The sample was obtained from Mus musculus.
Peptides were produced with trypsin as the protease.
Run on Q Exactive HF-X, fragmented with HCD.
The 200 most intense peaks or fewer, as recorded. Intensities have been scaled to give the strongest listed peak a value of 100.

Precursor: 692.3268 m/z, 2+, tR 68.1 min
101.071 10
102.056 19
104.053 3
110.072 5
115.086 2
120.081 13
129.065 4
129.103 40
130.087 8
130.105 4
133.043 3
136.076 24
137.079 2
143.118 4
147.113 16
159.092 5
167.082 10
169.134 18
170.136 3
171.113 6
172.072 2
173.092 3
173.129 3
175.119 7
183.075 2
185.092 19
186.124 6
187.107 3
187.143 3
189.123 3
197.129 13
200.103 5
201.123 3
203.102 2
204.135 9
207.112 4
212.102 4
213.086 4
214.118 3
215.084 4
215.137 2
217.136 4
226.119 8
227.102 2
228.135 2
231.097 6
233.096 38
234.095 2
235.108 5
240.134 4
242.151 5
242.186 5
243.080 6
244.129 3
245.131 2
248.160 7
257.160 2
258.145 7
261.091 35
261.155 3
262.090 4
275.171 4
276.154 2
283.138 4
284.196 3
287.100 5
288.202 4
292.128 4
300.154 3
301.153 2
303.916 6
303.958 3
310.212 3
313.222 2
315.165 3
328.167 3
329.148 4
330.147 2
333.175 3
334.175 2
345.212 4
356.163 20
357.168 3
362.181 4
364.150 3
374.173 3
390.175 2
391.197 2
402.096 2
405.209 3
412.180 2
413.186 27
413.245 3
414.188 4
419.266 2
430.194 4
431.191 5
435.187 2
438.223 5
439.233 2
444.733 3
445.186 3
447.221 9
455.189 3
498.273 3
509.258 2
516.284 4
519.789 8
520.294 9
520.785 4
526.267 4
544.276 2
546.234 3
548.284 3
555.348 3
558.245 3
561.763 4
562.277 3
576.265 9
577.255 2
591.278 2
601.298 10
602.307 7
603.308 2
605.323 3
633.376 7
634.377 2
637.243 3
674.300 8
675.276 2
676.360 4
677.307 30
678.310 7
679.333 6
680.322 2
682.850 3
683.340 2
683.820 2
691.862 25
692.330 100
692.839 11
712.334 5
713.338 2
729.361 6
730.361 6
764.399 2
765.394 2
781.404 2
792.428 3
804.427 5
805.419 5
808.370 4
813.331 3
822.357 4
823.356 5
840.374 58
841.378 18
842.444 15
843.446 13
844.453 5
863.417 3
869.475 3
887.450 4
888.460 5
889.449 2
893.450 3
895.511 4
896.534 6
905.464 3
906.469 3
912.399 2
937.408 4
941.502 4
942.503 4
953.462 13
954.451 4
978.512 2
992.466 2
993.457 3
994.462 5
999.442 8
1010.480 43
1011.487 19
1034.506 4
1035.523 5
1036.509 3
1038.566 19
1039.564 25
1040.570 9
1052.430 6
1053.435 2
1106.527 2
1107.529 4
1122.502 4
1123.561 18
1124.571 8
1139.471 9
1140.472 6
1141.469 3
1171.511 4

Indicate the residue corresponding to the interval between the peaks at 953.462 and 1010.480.
Observed difference: 57.018. Matching residue: glycine (G). Residue mass: 57.021.

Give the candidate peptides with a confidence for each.
EMLGLYTENEGK
Probability: 99%

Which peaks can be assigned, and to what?
- 102.06: a1
- 104.05: imm(M)
- 129.10: y1-H2O
- 130.09: y1-NH3
- 130.11: y1-H2O M+1
- 136.08: imm(Y)
- 137.08: imm(Y) M+1
- 143.12: int. LG-CO
- 147.11: y1
- 171.11: int. LG
- 186.12: y2-H2O
- 187.11: y2-NH3
- 203.10: int. TE-CO
- 204.14: y2
- 213.09: int. TE-H2O
- 217.14: int. ML-CO
- 231.10: int. TE
- 233.10: a2
- 243.08: b2-H2O
- 245.13: int. ML
- 261.09: b2
- 284.20: int. LGL
- 315.17: y3-H2O
- 333.18: y3
- 334.18: int. GLY
- 356.16: b3-H2O
- 357.17: b3-H2O M+1
- 374.17: b3
- 412.18: y7-NH3²⁺
- 413.19: b4-H2O
- 414.19: b4-H2O M+1
- 430.19: y4-NH3
- 431.19: b4
- 447.22: y4
- 516.28: a5
- 526.27: b5-H2O
- 544.28: b5
- 558.25: y5-H2O
- 562.28: y10²⁺
- 576.27: y5
- 677.31: y6
- 678.31: y6 M+1
- 683.82: prec-NH3²⁺
- 692.33: prec²⁺
- 822.36: y7-H2O
- 823.36: y7-NH3
- 840.37: y7
- 841.38: y7 M+1
- 953.46: y8
- 992.47: y9-H2O
- 993.46: y9-NH3
- 1010.48: y9
- 1011.49: y9 M+1
- 1106.53: y10-NH3
- 1123.56: y10
- 1124.57: y10 M+1
Another precursor seems to contribute: LKAYEAQTEPVLQYYQK, charge 3, m/z 691.36; its peaks: b2 242.19, y2 275.17, b3 313.22, y4 601.30, y5 729.36, b7 804.43, y6 842.44, y8 1038.57